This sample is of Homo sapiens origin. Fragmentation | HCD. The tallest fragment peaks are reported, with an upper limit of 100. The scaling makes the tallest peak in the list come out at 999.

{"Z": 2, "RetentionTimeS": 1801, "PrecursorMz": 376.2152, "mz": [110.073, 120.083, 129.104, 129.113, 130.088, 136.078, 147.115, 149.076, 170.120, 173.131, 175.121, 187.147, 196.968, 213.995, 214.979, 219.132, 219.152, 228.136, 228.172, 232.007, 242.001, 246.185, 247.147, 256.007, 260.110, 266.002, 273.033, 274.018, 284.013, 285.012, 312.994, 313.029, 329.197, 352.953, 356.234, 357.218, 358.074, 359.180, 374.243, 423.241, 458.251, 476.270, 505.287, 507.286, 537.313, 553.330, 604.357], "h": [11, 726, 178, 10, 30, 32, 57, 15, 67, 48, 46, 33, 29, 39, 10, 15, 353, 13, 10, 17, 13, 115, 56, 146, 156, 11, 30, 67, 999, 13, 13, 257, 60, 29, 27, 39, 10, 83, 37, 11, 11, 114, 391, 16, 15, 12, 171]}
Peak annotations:
* 147.115 = y1 +K
* 246.185 = y2 +V
* 374.243 = y3 +Q
* 505.287 = y4 +M
* 604.357 = y5 +V
* 247.147 = b2 +FV
* 129.104 = y1-H2O
* 130.088 = y1-NH3
* 228.172 = y2-H2O
* 356.234 = y3-H2O
* 357.218 = y3-NH3
* 219.152 = a2
* 228.136 = internal QV
* 260.110 = internal MQ
* 359.180 = internal VMQ
* 458.251 = internal VMQV
* 120.083 = Imm-F
Possible sequences:
  FVMQVK (0.99)
Formula: C35H58N8O8S
Mass error: +8.0 ppm
Precursor neutral mass: 750.416 Da
Residues the ladder does not order: none